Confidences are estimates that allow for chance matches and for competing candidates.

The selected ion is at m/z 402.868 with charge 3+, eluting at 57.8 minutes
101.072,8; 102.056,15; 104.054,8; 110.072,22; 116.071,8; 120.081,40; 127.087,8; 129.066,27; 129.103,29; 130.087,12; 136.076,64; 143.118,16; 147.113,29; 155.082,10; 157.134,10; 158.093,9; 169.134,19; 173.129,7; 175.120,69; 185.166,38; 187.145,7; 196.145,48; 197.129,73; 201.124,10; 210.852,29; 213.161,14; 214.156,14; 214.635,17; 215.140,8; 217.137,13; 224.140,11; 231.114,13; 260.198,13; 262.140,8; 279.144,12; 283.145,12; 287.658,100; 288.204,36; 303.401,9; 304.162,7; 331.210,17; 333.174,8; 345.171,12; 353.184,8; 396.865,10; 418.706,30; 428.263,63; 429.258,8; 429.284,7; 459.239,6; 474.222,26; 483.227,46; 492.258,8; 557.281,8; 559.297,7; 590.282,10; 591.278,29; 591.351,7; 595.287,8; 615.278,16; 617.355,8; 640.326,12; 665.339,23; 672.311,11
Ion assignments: 175.120 y1; 304.162 y2; 287.658 y4(2+); 345.171 y5(2+); 418.706 y6(2+); 483.227 y7(2+); 158.093 y1-NH3; 557.281 y4-NH3; 279.144 y4-NH3(2+); 672.311 y5-NH3; 474.222 y7-H2O(2+); 224.140 b2-H2O; 353.184 b3-H2O; 615.278 b5-H2O; 101.072 a1; 214.156 a2; 396.865 precursor-H2O(3+); 102.056 Imm-E; 120.081 Imm-F
Assignment: QIEFDNRER
Conf.: very high
Not ruled out: none
Modified residues: none
Elemental formula: C50H79N17O18
Calculated monoisotopic mass: 1205.5789 Da
Explained intensity: 35%
Protein: NADH dehydrogenase [ubiquinone] iron-sulfur protein 4, mitochondrial (ND-18, Q9VWI0)
Organism: Drosophila melanogaster

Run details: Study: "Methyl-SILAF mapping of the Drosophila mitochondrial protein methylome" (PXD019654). organism=Drosophila melanogaster. Protease: trypsin. Method used for fragmentation: HCD.